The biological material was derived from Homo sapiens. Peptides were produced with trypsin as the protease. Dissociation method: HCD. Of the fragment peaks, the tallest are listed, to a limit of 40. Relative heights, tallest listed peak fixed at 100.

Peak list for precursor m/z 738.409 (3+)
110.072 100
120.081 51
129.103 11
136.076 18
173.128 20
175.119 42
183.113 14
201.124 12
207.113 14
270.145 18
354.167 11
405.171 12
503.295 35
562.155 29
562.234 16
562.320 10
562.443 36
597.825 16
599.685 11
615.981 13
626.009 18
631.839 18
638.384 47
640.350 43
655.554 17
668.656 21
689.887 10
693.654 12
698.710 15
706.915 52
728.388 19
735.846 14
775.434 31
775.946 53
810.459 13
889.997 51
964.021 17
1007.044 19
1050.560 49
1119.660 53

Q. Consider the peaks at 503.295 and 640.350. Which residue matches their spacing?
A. Here the gap is 137.055, a match for histidine (H) with its residue mass of 137.059.

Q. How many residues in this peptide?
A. 20 amino acid residues.

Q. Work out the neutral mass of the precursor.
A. It is 2212.205 Da, since (m/z − 1.00728) × 3 gives that value.

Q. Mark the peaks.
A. 110.07 H immonium, 120.08 F immonium, 173.13 a2, 175.12 y1, 183.11 b2-18, 201.12 b2, 270.15 b3-18, 503.30 y5, 638.38 y12^2, 640.35 y6, 706.92 y13^2, 775.43 y14^2, 810.46 y8, 890.00 y16^2, 1007.04 y18^2, 1050.56 y19^2, 1119.66 y11

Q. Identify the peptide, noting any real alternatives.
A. {"LSSFTQHHRPVIAVHSGIAR": "99%"}

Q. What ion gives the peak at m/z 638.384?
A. Peak m/z 638.384 -> y12^2: the last 12 residues (RPVIAVHSGIAR), charge 2+.

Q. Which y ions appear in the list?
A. y1, y5, y6, y8, y11, y12, y13, y14, y16, y18 and y19.

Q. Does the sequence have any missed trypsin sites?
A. None.

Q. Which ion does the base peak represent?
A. You are looking at H immonium at m/z 110.072, which corresponds to the immonium ion of histidine.